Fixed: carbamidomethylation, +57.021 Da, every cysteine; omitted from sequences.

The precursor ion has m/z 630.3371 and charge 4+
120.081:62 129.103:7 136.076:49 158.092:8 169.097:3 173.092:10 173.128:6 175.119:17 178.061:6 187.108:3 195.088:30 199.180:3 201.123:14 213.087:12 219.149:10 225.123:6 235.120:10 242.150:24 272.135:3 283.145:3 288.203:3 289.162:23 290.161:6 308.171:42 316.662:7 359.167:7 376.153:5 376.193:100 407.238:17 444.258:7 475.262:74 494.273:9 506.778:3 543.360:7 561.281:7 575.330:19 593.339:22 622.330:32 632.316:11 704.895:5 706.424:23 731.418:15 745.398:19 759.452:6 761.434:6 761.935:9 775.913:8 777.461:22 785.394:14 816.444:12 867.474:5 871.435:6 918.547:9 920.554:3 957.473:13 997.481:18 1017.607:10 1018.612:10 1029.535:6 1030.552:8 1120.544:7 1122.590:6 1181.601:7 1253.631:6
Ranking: {"GHLVSVLAPASPHAALPDYFVSGGR": 0.99}
PTMs: none | Molecular formula: C115H176N32O32 | Monoisotopic mass: 2517.3128 Da | Precursor error: +2.6 ppm | Explained intensity: 72% | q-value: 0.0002 | Neutral mass: 2517.319 Da | Stretches of unproven order: G1-H2, P9-A14, P17-D18
Labelled peaks:
| m/z | ion |
|---|---|
| 120.081 | immonium F |
| 136.076 | immonium Y |
| 158.092 | y1-NH3 |
| 169.097 | internal AP |
| 175.119 | y1 |
| 187.108 | internal VS |
| 195.088 | b2 |
| 213.087 | internal PD |
| 235.120 | internal PH |
| 272.135 | y3-NH3 |
| 289.162 | y3 |
| 290.161 | b3-H2O |
| 308.171 | b3 |
| 359.167 | y4-NH3 |
| 376.153 | internal PDY |
| 376.193 | y4 |
| 407.238 | b4 |
| 475.262 | y5 |
| 494.273 | b5 |
| 561.281 | internal PASPHA |
| 575.330 | b6-H2O |
| 593.339 | b6 |
| 622.330 | y6 |
| 704.895 | b15(2+) |
| 706.424 | b7 |
| 759.452 | b8-H2O |
| 761.434 | b16(2+) |
| 761.935 | b16(2+) isotope |
| 777.461 | b8 |
| 785.394 | y7 |
| 867.474 | b18(2+) |
| 871.435 | y17(2+) |
| 997.481 | y9 |
| 1181.601 | y11 |

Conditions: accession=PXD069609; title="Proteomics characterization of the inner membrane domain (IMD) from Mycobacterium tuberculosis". The sample under study is from Mycobacterium tuberculosis TBR27. The sample: material: inner membrane domain fraction; medium: Middlebrook 7H9 with OADC. The digest was prepared with trypsin. Instrument of acquisition: Q Exactive.